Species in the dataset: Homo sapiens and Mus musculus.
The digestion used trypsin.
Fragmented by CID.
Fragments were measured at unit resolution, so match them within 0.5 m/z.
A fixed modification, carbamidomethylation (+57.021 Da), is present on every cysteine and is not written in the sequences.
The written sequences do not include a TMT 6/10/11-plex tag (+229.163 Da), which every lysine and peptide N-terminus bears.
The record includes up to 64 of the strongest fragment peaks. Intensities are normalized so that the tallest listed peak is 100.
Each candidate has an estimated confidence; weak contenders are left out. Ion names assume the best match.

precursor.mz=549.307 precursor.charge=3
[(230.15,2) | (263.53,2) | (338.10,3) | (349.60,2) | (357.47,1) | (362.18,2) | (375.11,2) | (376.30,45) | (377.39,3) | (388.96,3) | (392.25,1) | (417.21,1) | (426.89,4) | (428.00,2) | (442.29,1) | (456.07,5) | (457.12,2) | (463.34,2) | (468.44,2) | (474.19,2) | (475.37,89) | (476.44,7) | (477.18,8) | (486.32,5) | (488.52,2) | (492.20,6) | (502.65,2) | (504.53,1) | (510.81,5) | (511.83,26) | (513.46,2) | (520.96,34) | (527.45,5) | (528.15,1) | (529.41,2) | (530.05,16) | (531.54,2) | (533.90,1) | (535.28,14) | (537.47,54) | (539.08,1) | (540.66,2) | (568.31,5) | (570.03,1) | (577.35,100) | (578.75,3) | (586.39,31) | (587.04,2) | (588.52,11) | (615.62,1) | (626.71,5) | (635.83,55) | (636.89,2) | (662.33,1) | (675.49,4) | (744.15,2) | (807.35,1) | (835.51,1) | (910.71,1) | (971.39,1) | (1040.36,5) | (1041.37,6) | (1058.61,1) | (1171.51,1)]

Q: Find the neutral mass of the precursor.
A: Neutral mass = 3 × (m/z − 1.00728) = 1644.899 Da.

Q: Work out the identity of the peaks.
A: 376.30 y1 +K | 475.37 y2 +V | 588.52 y3 +L | 675.49 y4 +S | 388.96 y5^2 +T | 492.20 b2 +MM | 486.32 b7^2 | 530.05 b8^2 +S | 586.39 b9^2 +L | 635.83 b10^2 +V | 474.19 b2-H2O | 426.89 b6-H2O^2 | 520.96 b8-H2O^2 | 577.35 b9-H2O^2 or y9^2 | 377.39 y1 isotope | 476.44 y2 isotope

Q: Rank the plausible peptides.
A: MMGFSSTSLVK
Chance of being right: 99%

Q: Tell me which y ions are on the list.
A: y1, y2, y3, y4 and y5.

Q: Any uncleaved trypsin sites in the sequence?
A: None present.

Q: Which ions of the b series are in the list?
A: b2, b7, b8, b9 and b10.

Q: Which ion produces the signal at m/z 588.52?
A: What appears at m/z 588.52 is y3, namely the last 3 residues (LVK), charge 1+.